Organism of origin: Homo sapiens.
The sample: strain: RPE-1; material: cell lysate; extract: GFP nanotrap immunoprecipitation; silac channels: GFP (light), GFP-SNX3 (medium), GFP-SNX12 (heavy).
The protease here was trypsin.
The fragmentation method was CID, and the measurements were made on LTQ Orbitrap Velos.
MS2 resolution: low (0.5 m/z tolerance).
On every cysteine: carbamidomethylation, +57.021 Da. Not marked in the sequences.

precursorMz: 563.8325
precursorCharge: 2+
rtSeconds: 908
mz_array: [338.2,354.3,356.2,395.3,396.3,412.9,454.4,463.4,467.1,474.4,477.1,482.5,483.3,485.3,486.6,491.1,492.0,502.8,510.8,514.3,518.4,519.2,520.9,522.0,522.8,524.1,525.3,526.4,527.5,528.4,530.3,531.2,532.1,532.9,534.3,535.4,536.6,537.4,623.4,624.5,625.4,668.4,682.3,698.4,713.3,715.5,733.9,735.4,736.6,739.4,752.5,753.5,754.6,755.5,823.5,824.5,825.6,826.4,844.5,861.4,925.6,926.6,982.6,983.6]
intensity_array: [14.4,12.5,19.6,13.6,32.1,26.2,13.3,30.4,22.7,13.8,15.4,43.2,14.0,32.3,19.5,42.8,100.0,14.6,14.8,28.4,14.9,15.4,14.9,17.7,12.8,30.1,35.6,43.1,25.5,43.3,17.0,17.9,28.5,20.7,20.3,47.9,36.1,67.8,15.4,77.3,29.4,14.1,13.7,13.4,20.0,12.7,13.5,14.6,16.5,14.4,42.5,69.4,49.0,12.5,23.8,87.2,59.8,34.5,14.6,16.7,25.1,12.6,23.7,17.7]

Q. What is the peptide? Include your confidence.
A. GSGTAEVELK[Label:2H(4)]K[Label:2H(4)] - near certain

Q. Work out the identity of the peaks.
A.
ion	m/z
b5-18	356.2
y3	396.3
y7^2	412.9
y8^2	463.4
y9^2	492.0
y4	525.3
y10^2	535.4
y5	624.5
y5 13C	625.4
b8-18	713.3
y6-18	735.4
y6	753.5
y7	824.5
y7 13C	825.6
b9	844.5
y8	925.6
y8 13C	926.6
y9	982.6
y9 13C	983.6

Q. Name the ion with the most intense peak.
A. m/z 492.0 is assigned as y9^2, that is, the last 9 residues (GTAEVELKK), charge 2+.

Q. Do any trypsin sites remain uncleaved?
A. Count: 0.

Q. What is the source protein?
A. Pyruvate kinase PKM (PKM, P14618), residues 126 to 136.

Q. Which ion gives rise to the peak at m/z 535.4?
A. Peak m/z 535.4 -> y10^2: the last 10 residues (SGTAEVELKK), charge 2+.